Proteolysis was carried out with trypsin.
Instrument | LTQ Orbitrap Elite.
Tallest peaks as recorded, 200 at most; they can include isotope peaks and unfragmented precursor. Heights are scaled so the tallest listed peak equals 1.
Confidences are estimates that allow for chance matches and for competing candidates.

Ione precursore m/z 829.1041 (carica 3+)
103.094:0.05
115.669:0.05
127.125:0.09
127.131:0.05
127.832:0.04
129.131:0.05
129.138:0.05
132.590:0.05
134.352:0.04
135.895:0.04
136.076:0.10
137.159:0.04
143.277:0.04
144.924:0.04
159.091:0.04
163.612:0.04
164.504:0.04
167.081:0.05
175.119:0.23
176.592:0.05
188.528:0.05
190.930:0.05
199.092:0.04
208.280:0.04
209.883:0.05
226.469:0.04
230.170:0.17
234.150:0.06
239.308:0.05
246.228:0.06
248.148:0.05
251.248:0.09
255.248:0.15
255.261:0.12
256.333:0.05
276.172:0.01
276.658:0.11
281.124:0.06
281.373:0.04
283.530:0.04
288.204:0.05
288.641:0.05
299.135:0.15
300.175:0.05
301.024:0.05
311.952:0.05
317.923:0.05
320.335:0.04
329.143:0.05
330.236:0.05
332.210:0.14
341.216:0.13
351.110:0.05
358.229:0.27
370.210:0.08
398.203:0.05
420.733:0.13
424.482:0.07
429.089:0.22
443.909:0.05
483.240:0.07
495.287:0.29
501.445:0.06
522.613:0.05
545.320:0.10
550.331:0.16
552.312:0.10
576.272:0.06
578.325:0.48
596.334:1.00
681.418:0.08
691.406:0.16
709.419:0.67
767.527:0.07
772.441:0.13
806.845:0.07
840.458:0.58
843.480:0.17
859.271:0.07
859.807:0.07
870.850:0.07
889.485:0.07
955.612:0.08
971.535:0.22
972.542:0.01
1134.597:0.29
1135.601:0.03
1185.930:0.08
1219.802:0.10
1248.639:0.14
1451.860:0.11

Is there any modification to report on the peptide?
Yes, this peptide carries a TMT 6/10/11-plex tag on the N-terminus.

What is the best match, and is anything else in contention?
#1 [TMT6plex]-QHTIMPSNVNYQANIWALR (99%)

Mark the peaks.
596.334 is b3, 709.419 is b4, 840.458 is b5, 578.325 is b3-H2O, 495.287 is b2, 1134.597 is y9, 358.229 is b1, 175.119 is y1, 971.535 is y8, 843.480 is y7, 230.170 is whole tag, 691.406 is b4-H2O, 299.135 is int PSN, 1248.639 is y10, 420.733 is b5^2, 772.441 is y6, 545.320 is y4, 136.076 is immonium Y, 127.125 is reporter, 483.240 is int HTIM, 281.124 is int PSN-H2O, 330.236 is a1, 288.204 is y2, 127.131 is reporter, 248.148 is b2^2, 398.203 is int PSNV, 129.138 is reporter, 129.131 is reporter, 159.091 is immonium W, 1135.601 is y9 iso1, 972.542 is y8 iso1

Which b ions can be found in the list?
b1, b2, b3, b4 and b5.

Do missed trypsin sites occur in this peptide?
No, none.

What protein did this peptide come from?
S-methyl-5'-thioadenosine phosphorylase (MTAP, A0A3Q2G5P3), residues 61 to 79.

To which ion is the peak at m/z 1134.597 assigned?
The ion at m/z 1134.597 is y9, corresponding to the last 9 residues (YQANIWALR), charge 1+.